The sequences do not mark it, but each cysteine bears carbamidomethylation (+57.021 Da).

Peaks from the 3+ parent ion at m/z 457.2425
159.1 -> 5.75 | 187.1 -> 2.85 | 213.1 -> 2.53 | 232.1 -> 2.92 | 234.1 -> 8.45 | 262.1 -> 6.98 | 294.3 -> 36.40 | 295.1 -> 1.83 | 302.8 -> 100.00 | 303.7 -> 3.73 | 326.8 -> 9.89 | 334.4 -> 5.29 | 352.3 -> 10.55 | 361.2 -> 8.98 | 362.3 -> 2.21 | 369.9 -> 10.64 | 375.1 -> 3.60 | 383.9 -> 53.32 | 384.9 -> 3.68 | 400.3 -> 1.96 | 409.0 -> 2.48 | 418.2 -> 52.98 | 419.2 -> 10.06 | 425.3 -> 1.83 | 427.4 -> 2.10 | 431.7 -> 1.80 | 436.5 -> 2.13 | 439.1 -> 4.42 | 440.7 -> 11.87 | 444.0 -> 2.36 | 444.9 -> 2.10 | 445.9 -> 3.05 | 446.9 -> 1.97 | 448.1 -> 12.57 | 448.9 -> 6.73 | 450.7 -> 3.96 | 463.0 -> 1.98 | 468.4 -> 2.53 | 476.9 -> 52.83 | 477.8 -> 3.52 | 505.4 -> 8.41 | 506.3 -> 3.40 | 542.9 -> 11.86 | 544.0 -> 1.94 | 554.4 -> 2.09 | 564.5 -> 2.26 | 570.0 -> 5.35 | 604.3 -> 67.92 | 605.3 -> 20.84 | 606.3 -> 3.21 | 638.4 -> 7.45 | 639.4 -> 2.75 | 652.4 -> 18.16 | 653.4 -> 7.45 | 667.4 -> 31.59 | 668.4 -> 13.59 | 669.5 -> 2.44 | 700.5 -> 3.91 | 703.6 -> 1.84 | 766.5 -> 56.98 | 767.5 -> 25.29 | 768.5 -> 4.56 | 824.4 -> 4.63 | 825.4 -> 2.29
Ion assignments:
ion	m/z
imm(W)	159.1
y2	232.1
y5 2+	302.8
b6 2+	334.4
y6 2+	352.3
y3	361.2
y3 13C	362.3
b7 2+	383.9
y7 2+	409.0
y4	418.2
y4 13C	419.2
b4	425.3
b8 2+	476.9
b9 2+	505.4
b5	554.4
y5	604.3
y5 13C	605.3
b6	667.4
b6 13C	668.4
b7	766.5
b7 13C	767.5
Peptide candidates:
- KPQAELVWGEGR [99%]
Elemental formula: C61H96N18O18
Precursor error: -6.8 ppm
Intensity explained: 69%
Backbone bonds with an ion: 7 of 11

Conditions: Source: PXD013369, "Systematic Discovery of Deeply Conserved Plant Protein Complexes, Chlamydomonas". This sample is of Chlamydomonas reinhardtii origin. Sample details: run type: fraction series; strain: UTEX 2337 (cell wall-less); material: whole cells; extract: nuclear extract (CelLytic PN kit); method: size exclusion fractionation (BioSep-SEC-s4000), Orbitrap Fusion; fraction: 34. Proteolysis was carried out with trypsin. Fragments were measured at unit resolution, so match them within 0.5 m/z.